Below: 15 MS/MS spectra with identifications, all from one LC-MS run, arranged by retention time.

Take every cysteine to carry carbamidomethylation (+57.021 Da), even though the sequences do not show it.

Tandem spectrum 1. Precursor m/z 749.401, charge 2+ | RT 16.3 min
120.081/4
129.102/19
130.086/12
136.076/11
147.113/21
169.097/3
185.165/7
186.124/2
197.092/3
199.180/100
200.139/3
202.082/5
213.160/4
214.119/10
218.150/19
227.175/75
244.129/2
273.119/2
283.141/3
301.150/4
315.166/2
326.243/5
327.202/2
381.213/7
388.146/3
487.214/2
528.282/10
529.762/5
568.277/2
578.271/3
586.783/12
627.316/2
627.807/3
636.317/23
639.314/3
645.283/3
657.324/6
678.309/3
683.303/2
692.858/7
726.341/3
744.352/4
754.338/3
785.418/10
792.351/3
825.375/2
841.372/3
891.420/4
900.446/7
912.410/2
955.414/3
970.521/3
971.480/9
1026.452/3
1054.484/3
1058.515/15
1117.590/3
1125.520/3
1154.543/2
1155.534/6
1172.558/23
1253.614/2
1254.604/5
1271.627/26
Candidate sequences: {"IIVNSADKEFYAK": 0.99}
Peak identities: imm F 120.081; y(1)-18 129.102; y(1)-17 130.086; imm Y 136.076; y(1) 147.113; internal IV-28 185.165; internal VN-28 186.124; a(2) 199.180; y(2)-18 200.139; internal NS 202.082; internal IV 213.160; internal VN 214.119; y(2) 218.150; b(2) 227.175; internal DK 244.129; internal NSA 273.119; internal VNS-18 283.141; internal VNS 301.150; internal ADK 315.166; b(3) 326.243; internal IVN 327.202; y(3) 381.213; internal NSAD 388.146; y(4) 528.282; y(9)^2+ 529.762; internal KEFY 568.277; y(10)-17^2+ 578.271; y(10)^2+ 586.783; y(11)-18^2+ 627.316; y(11)-17^2+ 627.807; y(11)^2+ 636.317; y(5)-18 639.314; y(5) 657.324; y(12)^2+ 692.858; y(6) 785.418; y(7) 900.446; b(9) 970.521; y(8) 971.480; y(9) 1058.515; b(10) 1117.590; y(10)-18 1154.543; y(10)-17 1155.534; y(10) 1172.558; y(11)-18 1253.614; y(11)-17 1254.604; y(11) 1271.627

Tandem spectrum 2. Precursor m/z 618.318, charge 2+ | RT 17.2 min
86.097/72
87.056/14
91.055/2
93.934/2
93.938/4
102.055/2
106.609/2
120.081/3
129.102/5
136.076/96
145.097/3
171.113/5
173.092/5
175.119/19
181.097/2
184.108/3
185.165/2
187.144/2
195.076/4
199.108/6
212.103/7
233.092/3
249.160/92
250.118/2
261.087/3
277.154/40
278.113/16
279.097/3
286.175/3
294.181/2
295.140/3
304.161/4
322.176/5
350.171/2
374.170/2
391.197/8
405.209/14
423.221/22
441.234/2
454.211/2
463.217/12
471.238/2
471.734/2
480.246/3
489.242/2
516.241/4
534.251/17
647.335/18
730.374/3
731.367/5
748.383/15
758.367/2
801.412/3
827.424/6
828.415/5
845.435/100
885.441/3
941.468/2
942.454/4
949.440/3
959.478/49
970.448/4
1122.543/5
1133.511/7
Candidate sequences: {"LYNPTLETER": 0.99}
Peak identities: imm L/I 86.097; imm N 87.056; imm E 102.055; imm Y 136.076; internal PT-28 171.113; y(1) 175.119; internal PT-18 181.097; internal NP-28 184.108; internal PT 199.108; internal NP 212.103; a(2) 249.160; internal YN-28 250.118; b(2) 277.154; internal YN 278.113; y(2) 304.161; b(3)-17 374.170; b(3) 391.197; y(3) 405.209; y(7)^2+ 423.221; internal PTLE 441.234; y(8)-18^2+ 471.238; y(8)-17^2+ 471.734; y(8)^2+ 480.246; y(4)-18 516.241; y(4) 534.251; y(5) 647.335; y(6)-18 730.374; y(6) 748.383; y(7)-18 827.424; y(7)-17 828.415; y(7) 845.435; y(8)-18 941.468; y(8)-17 942.454; y(8) 959.478; y(9) 1122.543

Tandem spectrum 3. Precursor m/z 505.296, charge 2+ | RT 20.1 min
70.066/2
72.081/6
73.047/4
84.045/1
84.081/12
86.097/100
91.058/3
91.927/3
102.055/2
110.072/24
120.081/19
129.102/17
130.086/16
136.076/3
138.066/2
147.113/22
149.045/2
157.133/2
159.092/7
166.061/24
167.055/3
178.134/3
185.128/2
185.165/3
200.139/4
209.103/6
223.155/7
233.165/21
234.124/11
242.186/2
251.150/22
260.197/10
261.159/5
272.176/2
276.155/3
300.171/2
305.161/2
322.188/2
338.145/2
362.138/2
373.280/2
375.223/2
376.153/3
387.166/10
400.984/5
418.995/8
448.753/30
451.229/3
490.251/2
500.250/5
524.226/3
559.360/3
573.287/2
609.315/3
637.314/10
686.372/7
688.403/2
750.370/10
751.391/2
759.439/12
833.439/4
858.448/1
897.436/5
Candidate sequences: {"IHAEWILK": 0.99}
Peak identities: imm E-18 84.045; imm K-17 84.081; imm L/I 86.097; imm E 102.055; imm H 110.072; y(1)-18 129.102; y(1)-17 130.086; y(1) 147.113; imm W 159.092; internal HA 209.103; a(2) 223.155; y(2)-18 242.186; b(2) 251.150; y(2) 260.197; internal WI-28 272.176; internal WI 300.171; b(3) 322.188; internal HAE 338.145; y(3) 373.280; internal AEW 387.166; y(7)^2+ 448.753; b(4) 451.229; internal AEWI 500.250; internal HAEW 524.226; y(4) 559.360; a(5) 609.315; b(5) 637.314; y(5) 688.403; y(6) 759.439
Likely co-fragmented peptide: IFIM[Oxidation]DVEK/2 at m/z 505.77, with b(2) 261.159; y(2) 276.155; y(3) 375.223; y(4) 490.251; y(6) 750.370; y(7) 897.436

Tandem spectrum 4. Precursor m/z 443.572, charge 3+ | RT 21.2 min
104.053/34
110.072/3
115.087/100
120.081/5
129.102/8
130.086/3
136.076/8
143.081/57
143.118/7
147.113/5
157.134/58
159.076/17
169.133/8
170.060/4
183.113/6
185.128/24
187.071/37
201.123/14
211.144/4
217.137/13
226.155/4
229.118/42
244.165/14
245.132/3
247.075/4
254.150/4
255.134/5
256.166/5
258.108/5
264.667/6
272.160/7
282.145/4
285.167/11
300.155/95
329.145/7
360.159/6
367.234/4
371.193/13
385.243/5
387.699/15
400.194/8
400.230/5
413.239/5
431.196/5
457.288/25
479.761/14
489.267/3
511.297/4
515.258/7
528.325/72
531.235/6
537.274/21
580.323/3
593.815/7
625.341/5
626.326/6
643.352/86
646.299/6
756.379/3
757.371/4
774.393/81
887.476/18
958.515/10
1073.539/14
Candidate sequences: {"AAIDALMDAGRPK": 0.99}
Peak identities: imm M 104.053; a(2) 115.087; y(1)-18 129.102; y(1)-17 130.086; b(2) 143.081; y(1) 147.113; internal AI-28 157.134; internal DA-28 159.076; internal AI 185.128; internal DA 187.071; internal ID-28 201.123; internal LM-28 217.137; y(2)-18 226.155; internal ID 229.118; y(2) 244.165; internal LM 245.132; internal MD 247.075; b(3) 256.166; y(5)^2+ 264.667; internal AGR 285.167; internal AID 300.155; internal LMD 360.159; b(4) 371.193; y(7)^2+ 387.699; internal DAGR 400.194; internal IDAL 413.239; internal DALM 431.196; y(4) 457.288; y(9)^2+ 479.761; y(5)-17 511.297; y(5) 528.325; y(10)^2+ 537.274; y(11)^2+ 593.815; y(6)-18 625.341; y(6)-17 626.326; y(6) 643.352; y(7)-18 756.379; y(7)-17 757.371; y(7) 774.393; y(8) 887.476; y(9) 958.515; y(10) 1073.539

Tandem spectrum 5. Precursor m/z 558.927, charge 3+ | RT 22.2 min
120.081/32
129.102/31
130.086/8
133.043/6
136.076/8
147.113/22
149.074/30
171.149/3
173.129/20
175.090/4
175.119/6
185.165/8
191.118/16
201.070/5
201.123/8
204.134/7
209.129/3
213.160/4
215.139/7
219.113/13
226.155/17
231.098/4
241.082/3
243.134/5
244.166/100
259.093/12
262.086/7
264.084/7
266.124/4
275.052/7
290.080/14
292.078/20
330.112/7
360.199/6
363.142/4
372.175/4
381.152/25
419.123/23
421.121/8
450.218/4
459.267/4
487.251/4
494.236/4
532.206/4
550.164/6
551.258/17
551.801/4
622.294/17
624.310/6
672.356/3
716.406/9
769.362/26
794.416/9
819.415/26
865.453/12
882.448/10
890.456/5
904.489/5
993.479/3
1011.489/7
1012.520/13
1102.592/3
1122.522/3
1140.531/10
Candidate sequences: {"MCEEIFAGLHQDPK": 0.99}
Peak identities: imm F 120.081; y(1)-18 129.102; y(1)-17 130.086; imm C(cam) 133.043; y(1) 147.113; y(2)-18 226.155; y(2) 244.166; a(2) 264.084; b(2) 292.078; y(6)-18^2+ 360.199; internal EEI 372.175; internal HQD 381.152; internal CEE 419.123; b(3) 421.121; y(4) 487.251; internal LHQD 494.236; internal CEEI 532.206; b(4) 550.164; y(5) 624.310; y(7) 794.416; y(8) 865.453; y(9) 1012.520

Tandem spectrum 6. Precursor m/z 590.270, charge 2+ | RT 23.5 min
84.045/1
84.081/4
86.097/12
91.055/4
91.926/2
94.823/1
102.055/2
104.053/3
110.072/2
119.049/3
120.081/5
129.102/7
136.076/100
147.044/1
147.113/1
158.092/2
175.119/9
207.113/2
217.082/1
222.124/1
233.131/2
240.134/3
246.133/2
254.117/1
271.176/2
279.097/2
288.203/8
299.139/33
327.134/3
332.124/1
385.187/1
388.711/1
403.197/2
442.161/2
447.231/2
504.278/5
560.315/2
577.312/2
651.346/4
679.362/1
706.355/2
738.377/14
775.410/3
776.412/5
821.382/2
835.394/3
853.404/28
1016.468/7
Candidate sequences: {"YYDSFSELR": 0.99}
Peak identities: imm E-18 84.045; imm L/I 86.097; imm E 102.055; imm F 120.081; imm Y 136.076; y(1)-17 158.092; y(1) 175.119; internal SE 217.082; y(2)-17 271.176; internal YD 279.097; y(2) 288.203; a(2) 299.139; b(2) 327.134; b(3) 442.161; y(4) 504.278; y(5) 651.346; y(6) 738.377; y(7)-18 835.394; y(7) 853.404; y(8) 1016.468

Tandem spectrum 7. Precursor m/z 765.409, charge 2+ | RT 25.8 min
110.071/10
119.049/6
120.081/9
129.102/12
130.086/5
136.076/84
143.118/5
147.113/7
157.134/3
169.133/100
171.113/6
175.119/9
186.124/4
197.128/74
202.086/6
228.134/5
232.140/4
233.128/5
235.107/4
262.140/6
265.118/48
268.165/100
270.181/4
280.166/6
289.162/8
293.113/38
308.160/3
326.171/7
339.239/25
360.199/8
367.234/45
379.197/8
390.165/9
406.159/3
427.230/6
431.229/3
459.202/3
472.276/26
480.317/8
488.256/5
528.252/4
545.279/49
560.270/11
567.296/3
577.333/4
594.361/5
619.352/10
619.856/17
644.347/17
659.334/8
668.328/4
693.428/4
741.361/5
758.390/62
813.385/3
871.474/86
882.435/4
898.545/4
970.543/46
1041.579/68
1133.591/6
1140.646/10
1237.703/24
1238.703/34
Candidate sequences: {"YEPVAVLNVGQAGGR": 0.99}
Peak identities: imm Y 136.076; internal VA-28 143.118; internal PV-28 169.133; internal VA 171.113; y(1) 175.119; internal PV 197.128; internal LN 228.134; y(2) 232.140; a(2) 265.118; internal PVA 268.165; internal VAV 270.181; y(3) 289.162; b(2) 293.113; internal EPV-18 308.160; internal EPV 326.171; y(4) 360.199; internal PVAV 367.234; b(3) 390.165; internal PVAVL 480.317; y(5) 488.256; y(6)-17 528.252; y(6) 545.279; b(5) 560.270; internal PVAVLN 594.361; y(13)^2+ 619.352; y(7) 644.347; b(6) 659.334; y(8)-17 741.361; y(8) 758.390; y(9) 871.474; y(10) 970.543; y(11) 1041.579; y(12) 1140.646; y(13) 1237.703; y(13) M+1 1238.703

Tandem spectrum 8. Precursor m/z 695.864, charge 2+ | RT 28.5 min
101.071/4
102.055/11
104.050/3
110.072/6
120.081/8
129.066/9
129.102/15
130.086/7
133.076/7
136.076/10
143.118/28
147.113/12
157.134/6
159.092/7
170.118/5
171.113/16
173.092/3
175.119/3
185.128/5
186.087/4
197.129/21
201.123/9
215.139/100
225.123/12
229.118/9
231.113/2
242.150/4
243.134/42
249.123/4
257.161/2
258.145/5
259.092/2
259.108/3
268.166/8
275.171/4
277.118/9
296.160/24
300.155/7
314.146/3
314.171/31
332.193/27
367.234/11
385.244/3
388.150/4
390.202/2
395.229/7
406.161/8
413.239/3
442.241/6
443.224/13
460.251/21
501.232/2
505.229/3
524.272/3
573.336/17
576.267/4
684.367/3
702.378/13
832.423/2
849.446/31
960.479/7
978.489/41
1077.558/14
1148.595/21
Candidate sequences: {"EIAVEFEIQGQK": 0.99}
Peak identities: imm Q 101.071; a(1) 102.055; imm F 120.081; y(1)-18 129.102; y(1)-17 130.086; internal AV-28 143.118; y(1) 147.113; internal IA-28 157.134; internal AV 171.113; internal IA 185.128; internal QG 186.087; internal VE-28 201.123; a(2) 215.139; b(2)-18 225.123; internal VE 229.118; internal IQ 242.150; b(2) 243.134; internal EF-28 249.123; y(2)-18 257.161; y(2)-17 258.145; internal EF-18 259.108; y(2) 275.171; internal EF 277.118; b(3)-18 296.160; internal AVE 300.155; internal QGQ 314.146; b(3) 314.171; y(3) 332.193; a(4) 385.244; internal EFE-18 388.150; internal FEI 390.202; b(4)-18 395.229; internal EFE 406.161; b(4) 413.239; y(4)-18 442.241; y(4)-17 443.224; y(4) 460.251; internal VEFE 505.229; b(5)-18 524.272; y(5) 573.336; y(6)-18 684.367; y(6) 702.378; y(7)-17 832.423; y(7) 849.446; y(8)-18 960.479; y(8) 978.489; y(9) 1077.558; y(10) 1148.595

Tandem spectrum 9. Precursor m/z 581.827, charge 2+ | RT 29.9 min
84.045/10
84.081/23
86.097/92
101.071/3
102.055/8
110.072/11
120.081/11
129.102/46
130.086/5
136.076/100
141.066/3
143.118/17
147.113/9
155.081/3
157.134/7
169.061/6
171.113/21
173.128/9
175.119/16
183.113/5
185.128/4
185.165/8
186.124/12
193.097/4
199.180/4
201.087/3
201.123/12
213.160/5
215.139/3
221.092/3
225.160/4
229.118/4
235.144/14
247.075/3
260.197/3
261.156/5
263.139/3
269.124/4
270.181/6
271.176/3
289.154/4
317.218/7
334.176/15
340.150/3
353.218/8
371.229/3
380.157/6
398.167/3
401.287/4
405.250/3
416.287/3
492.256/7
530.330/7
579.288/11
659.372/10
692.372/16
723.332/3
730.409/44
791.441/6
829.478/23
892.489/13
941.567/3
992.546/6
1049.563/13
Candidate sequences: {"LGYVAEELIR": 0.99}
Peak identities: imm E-18 84.045; imm L/I 86.097; imm E 102.055; imm Y 136.076; a(2) 143.118; b(2) 171.113; y(1) 175.119; internal GY-28 193.097; internal AE 201.087; internal GY 221.092; internal YV-28 235.144; internal YV 263.139; y(2)-17 271.176; b(3) 334.176; y(3) 401.287; y(4) 530.330; y(5) 659.372; y(6) 730.409; y(7) 829.478; y(8) 992.546; y(9) 1049.563
Likely co-fragmented peptide: GLVTVLSGPYR/2 at m/z 581.34, with b(3) 270.181; b(4) 371.229; y(4) 492.256; y(5) 579.288; y(6) 692.372; y(7) 791.441; y(8) 892.489

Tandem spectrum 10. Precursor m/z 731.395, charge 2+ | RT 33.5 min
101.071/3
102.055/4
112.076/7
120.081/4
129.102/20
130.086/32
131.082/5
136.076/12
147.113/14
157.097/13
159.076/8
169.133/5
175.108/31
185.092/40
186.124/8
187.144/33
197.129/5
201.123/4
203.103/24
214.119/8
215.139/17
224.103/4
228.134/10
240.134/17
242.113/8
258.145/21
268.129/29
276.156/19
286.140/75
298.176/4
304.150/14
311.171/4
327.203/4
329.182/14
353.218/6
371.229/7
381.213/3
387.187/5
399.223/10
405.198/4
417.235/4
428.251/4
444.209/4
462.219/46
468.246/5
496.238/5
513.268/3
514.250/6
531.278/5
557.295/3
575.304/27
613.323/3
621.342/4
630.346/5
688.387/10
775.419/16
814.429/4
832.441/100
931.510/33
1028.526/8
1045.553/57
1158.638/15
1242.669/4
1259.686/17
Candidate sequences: {"TTTLNVGSLLGEEK": 0.99}
Peak identities: imm E 102.055; y(1)-18 129.102; y(1)-17 130.086; y(1) 147.113; internal VG 157.097; a(2) 175.108; b(2)-18 185.092; internal NV-28 186.124; internal TL-28 187.144; internal TL-18 197.129; internal SL 201.123; b(2) 203.103; internal NV 214.119; internal TL 215.139; internal LN 228.134; y(2)-18 258.145; y(2) 276.156; b(3)-18 286.140; b(3) 304.150; internal TLN-18 311.171; internal LNV 327.203; internal TLN 329.182; internal GSLL 371.229; y(3)-18 387.187; b(4)-18 399.223; y(3) 405.198; b(4) 417.235; internal TLNV 428.251; y(4)-18 444.209; y(4) 462.219; b(5)-18 513.268; b(5)-17 514.250; b(5) 531.278; y(5)-18 557.295; y(5) 575.304; b(6)-17 613.323; y(12)-18^2+ 621.342; b(6) 630.346; y(6) 688.387; y(7) 775.419; y(8)-18 814.429; y(8) 832.441; y(9) 931.510; y(10)-17 1028.526; y(10) 1045.553; y(11) 1158.638; y(12)-17 1242.669; y(12) 1259.686

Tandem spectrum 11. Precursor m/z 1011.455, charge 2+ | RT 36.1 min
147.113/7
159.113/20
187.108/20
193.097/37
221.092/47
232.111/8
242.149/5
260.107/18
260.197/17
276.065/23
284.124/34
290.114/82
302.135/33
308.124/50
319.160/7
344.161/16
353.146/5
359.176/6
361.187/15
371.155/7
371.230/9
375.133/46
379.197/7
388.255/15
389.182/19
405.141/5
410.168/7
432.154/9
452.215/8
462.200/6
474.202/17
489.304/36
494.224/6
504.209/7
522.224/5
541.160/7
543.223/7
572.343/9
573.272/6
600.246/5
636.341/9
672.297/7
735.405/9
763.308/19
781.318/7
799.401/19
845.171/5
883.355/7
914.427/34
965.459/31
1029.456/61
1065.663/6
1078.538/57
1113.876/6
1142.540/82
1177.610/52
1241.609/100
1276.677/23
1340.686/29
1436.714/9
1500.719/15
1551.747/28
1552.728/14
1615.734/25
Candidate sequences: {"GYSVDCVVIDDYM[Oxidation]TQLK": 0.90}
Peak identities: y(1) 147.113; internal SV-28 159.113; internal SV 187.108; a(2) 193.097; b(2) 221.092; internal CV-28 232.111; internal QL 242.149; internal CV 260.107; y(2) 260.197; internal DC 276.065; internal SVD-18 284.124; b(3)-18 290.114; internal SVD 302.135; b(3) 308.124; internal CVV 359.176; y(3)-17 371.230; internal VDC 375.133; y(3) 388.255; b(4)-18 389.182; internal VDCV 474.202; y(4) 489.304; a(5) 494.224; b(5)-18 504.209; b(5) 522.224; internal DDYM[Oxidation] 541.160; y(5)-64 572.343; y(5) 636.341; y(6)-64 735.405; b(7)-18 763.308; b(7) 781.318; y(6) 799.401; y(7) 914.427; y(8)-64 965.459; y(8) 1029.456; y(9)-64 1078.538; y(9) 1142.540; y(10)-64 1177.610; y(10) 1241.609; y(11)-64 1276.677; y(11) 1340.686; y(12)-64 1436.714; y(12) 1500.719; y(13) 1615.734

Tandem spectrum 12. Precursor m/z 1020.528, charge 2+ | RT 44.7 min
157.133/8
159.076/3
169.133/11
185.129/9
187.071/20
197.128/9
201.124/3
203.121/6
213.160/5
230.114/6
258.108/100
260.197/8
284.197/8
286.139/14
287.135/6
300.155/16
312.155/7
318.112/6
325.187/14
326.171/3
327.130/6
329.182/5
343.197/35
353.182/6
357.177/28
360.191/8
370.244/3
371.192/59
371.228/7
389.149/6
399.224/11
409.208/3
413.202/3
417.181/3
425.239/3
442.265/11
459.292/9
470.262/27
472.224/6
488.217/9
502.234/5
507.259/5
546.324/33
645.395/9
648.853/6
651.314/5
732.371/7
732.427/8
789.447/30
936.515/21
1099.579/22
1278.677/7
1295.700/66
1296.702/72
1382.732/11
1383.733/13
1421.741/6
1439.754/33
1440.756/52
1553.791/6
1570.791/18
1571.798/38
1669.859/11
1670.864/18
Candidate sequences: {"ADAIVMGSPVYFGSVSAQLK": 0.99}
Peak identities: internal AI-28 157.133; a(2) 159.076; internal PV-28 169.133; internal AI 185.129; b(2) 187.071; internal PV 197.128; internal IV 213.160; a(3) 230.114; b(3) 258.108; y(2) 260.197; internal AIV 284.197; internal SAQ 287.135; internal DAI 300.155; a(4) 343.197; b(4)-18 353.182; internal PVY 360.191; y(3)-18 370.244; b(4) 371.192; y(3)-17 371.228; internal DAIV 399.224; y(4)-17 442.265; y(4) 459.292; b(5) 470.262; internal PVYF 507.259; y(5) 546.324; y(6) 645.395; internal PVYFGS 651.314; y(7) 732.427; y(8) 789.447; y(9) 936.515; y(10) 1099.579; y(12)-17 1278.677; y(12) 1295.700; y(12) M+1 1296.702; y(13) 1382.732; y(13) M+1 1383.733; y(14)-18 1421.741; y(14) 1439.754; y(14) M+1 1440.756; y(15) 1570.791; y(16) 1669.859; y(16) M+1 1670.864

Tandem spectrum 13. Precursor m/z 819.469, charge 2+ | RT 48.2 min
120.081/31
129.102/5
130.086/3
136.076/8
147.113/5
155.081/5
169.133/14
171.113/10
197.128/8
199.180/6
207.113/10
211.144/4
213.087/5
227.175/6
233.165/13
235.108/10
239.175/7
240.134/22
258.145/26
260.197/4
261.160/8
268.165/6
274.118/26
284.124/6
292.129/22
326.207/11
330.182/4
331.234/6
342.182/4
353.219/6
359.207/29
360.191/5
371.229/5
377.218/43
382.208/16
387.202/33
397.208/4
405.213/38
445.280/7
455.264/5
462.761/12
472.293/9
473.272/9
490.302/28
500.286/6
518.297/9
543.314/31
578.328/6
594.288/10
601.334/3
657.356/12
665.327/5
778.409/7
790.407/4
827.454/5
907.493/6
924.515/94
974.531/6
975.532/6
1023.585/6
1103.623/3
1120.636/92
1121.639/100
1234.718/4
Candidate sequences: {"LGSFIPVPGLNPDALK": 0.99}
Peak identities: imm F 120.081; y(1)-18 129.102; y(1)-17 130.086; y(1) 147.113; internal PG 155.081; internal PV-28 169.133; b(2) 171.113; internal PV 197.128; internal SF-28 207.113; internal IP 211.144; internal PD 213.087; internal FI-28 233.165; internal SF 235.108; b(3)-18 240.134; b(3) 258.145; y(2) 260.197; internal FI 261.160; internal PGL 268.165; internal GSF-18 274.118; internal PDA 284.124; internal GSF 292.129; y(3) 331.234; a(4) 377.218; internal PGLN 382.208; b(4)-18 387.202; internal PDAL 397.208; b(4) 405.213; y(9)^2+ 462.761; a(5) 490.302; b(5)-18 500.286; b(5) 518.297; y(5) 543.314; internal PVPGLN 578.328; internal PGLNPD 594.288; y(6) 657.356; y(8) 827.454; y(9)-17 907.493; y(9) 924.515; y(10) 1023.585; y(11) 1120.636; y(11) M+1 1121.639

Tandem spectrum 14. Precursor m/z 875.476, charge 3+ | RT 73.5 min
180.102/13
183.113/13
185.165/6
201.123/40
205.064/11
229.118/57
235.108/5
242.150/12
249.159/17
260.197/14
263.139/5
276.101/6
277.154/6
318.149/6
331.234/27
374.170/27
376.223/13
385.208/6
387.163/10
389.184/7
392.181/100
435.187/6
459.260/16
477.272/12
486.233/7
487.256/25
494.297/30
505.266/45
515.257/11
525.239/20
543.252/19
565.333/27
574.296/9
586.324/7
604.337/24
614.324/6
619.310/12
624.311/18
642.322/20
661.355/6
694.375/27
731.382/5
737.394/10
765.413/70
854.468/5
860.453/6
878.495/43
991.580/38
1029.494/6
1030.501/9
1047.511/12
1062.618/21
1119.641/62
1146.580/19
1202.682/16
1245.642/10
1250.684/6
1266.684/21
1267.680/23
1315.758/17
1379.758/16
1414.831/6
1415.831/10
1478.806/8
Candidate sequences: {"EVYIVGSGGQGVVLM[Oxidation]GALLAEAYALK": 0.99}
Peak identities: a(2) 201.123; internal M[Oxidation]G 205.064; b(2) 229.118; internal AY 235.108; internal GAL 242.150; internal YI-28 249.159; y(2) 260.197; internal VY 263.139; internal M[Oxidation]GA 276.101; internal YI 277.154; internal LM[Oxidation]G 318.149; y(3) 331.234; b(3)-18 374.170; internal VYI 376.223; internal LAEA 385.208; internal LM[Oxidation]GA 389.184; b(3) 392.181; internal AEAY 435.187; internal VVLM[Oxidation] 459.260; y(4)-17 477.272; b(4)-18 487.256; y(4) 494.297; b(4) 505.266; y(5) 565.333; b(5)-18 586.324; b(5) 604.337; b(6) 661.355; y(6) 694.375; y(7) 765.413; y(8) 878.495; y(9) 991.580; b(11)-18 1029.494; b(11) 1047.511; y(10) 1062.618; y(11) 1119.641; b(12) 1146.580; y(12)-64 1202.682; b(13) 1245.642; y(12) 1266.684; y(12) M+1 1267.680; y(13)-64 1315.758; y(13) 1379.758; y(14)-64 1414.831

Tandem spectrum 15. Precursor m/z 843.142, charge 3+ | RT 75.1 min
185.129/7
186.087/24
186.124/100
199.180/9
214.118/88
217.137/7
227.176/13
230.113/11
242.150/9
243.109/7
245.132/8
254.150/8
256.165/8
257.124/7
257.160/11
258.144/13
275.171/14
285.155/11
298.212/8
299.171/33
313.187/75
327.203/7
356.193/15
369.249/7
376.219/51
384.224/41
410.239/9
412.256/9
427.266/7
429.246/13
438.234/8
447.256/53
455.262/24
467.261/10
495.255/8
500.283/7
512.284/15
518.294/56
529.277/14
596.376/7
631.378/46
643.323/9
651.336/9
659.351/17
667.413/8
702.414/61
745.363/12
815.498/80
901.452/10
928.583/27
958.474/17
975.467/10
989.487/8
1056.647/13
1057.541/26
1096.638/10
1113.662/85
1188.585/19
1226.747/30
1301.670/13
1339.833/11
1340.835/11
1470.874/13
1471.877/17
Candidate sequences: {"NVVAAGFGGQGVMLLGQILALAATQK": 0.99}
Peak identities: internal LA 185.129; internal GQ 186.087; a(2) 186.124; internal LL-28 199.180; b(2) 214.118; internal ML-28 217.137; internal LL 227.176; internal TQ 230.113; internal QI 242.150; internal GGQ 243.109; internal ML 245.132; internal ALA 256.165; y(2)-18 257.160; y(2)-17 258.144; y(2) 275.171; internal QGV 285.155; internal ILA 298.212; internal LGQ 299.171; b(3) 313.187; internal ALAA 327.203; internal LALA 369.249; y(3) 376.219; b(4) 384.224; internal LLGQ 412.256; a(5) 427.266; y(4)-18 429.246; b(5)-17 438.234; y(4) 447.256; b(5) 455.262; b(6)-17 495.255; y(5)-18 500.283; b(6) 512.284; y(5) 518.294; y(6) 631.378; b(7) 659.351; y(7) 702.414; y(8) 815.498; b(10) 901.452; y(9) 928.583; b(11) 958.474; y(10) 1056.647; b(12) 1057.541; y(11)-17 1096.638; y(11) 1113.662; b(13) 1188.585; y(12) 1226.747; b(14) 1301.670; y(13) 1339.833; y(13) M+1 1340.835; y(14) 1470.874; y(14) M+1 1471.877

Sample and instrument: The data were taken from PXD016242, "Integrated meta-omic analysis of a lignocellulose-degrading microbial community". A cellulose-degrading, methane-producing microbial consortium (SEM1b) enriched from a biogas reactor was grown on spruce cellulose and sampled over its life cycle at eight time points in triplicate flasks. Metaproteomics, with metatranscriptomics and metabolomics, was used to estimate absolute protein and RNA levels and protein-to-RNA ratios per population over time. Peptides were generated by digestion with trypsin. Spectra were acquired by HCD fragmentation; the instrument was Q Exactive.